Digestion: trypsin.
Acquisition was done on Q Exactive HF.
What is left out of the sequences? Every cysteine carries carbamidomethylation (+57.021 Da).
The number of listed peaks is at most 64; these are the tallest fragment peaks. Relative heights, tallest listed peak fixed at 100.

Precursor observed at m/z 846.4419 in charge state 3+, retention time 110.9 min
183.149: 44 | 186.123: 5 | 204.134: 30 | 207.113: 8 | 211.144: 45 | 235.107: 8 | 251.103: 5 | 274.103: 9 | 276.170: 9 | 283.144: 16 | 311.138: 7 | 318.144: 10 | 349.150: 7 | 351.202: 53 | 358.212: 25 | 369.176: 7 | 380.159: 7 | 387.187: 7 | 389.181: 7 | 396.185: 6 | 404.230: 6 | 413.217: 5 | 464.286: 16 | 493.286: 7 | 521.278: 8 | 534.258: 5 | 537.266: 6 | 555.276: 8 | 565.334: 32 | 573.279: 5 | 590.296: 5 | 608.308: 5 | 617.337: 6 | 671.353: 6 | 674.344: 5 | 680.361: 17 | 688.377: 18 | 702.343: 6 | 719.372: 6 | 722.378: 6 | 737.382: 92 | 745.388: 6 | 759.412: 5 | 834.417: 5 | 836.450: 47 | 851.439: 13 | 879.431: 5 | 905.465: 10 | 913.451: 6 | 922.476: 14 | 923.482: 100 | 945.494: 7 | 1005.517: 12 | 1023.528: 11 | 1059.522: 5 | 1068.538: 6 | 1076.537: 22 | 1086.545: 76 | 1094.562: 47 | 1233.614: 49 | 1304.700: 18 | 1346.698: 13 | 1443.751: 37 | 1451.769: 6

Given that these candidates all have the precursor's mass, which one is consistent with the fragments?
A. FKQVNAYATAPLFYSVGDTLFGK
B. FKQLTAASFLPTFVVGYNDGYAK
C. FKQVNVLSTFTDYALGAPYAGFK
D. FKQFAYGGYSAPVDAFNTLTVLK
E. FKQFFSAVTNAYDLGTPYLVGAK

Option A, FKQVNAYATAPLFYSVGDTLFGK. Tally of matched b and y ions: 23 for A, 2 for B, 5 for C, 2 for D and 2 for E.

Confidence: 0.99
Identified fragments:
mz,ion
923.482,y9
737.382,y7
1086.545,y10
351.202,y3
1233.614,y11
1094.562,b10
836.450,y8
211.144,internal PL
183.149,internal PL-CO
1443.751,y13
565.334,y5
204.134,y2
358.212,internal PLF
688.377,b6
1304.700,b12
680.361,y6
283.144,internal FY-CO
464.286,y4
922.476,b8
851.439,b7
1346.698,y12
1005.517,b9-H2O
1023.528,b9
276.170,b2
274.103,internal GDT
235.107,internal AY
521.278,internal PLFY
207.113,internal AY-CO
349.150,internal NAY
387.187,internal GDTL
311.138,internal FY
1068.538,y10-H2O
404.230,b3
722.378,y13++
1451.769,b13
719.372,y7-H2O
617.337,b5
671.353,b6-NH3
413.217,internal QVNA
608.308,y11-H2O++
186.123,y2-H2O
251.103,internal YS
834.417,b7-NH3